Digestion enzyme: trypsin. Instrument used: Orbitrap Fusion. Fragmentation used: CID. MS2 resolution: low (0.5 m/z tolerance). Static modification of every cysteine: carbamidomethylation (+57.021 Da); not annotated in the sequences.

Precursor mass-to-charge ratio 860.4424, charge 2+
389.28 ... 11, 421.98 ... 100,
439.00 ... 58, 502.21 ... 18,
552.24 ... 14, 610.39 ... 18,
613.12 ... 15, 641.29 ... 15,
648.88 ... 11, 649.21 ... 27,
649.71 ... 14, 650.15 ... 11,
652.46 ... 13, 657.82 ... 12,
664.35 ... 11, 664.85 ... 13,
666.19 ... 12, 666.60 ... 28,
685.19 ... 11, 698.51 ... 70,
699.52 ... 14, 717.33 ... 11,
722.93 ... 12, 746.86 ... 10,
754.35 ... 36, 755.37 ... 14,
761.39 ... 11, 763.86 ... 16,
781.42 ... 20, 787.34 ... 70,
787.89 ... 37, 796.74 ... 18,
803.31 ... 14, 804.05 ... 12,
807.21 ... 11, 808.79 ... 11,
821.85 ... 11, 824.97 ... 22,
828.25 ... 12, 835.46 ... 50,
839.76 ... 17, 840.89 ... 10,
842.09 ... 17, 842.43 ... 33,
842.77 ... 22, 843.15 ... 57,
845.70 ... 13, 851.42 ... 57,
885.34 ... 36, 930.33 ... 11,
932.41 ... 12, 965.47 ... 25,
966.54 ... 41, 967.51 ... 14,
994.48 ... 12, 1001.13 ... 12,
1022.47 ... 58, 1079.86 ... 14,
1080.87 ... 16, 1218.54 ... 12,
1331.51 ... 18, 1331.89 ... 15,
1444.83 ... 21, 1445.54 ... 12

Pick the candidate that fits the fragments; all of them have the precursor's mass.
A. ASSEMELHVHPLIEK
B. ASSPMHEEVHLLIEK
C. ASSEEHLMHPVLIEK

(C)
The b and y ion matches total 12 for A, 11 for B and 18 for C.

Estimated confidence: 99%
Assignments:
- 389.28: y3
- 502.21: y4
- 641.29: b6
- 698.51: y6
- 699.52: y6 M+1
- 754.35: b7
- 755.37: b7 M+1
- 781.42: y13++
- 787.34: b14++
- 824.97: y14++
- 835.46: y7
- 851.42: parent-H2O++
- 885.34: b8
- 966.54: y8
- 967.51: y8 M+1
- 994.48: a9
- 1022.47: b9
- 1218.54: b11
- 1331.51: b12
- 1444.83: b13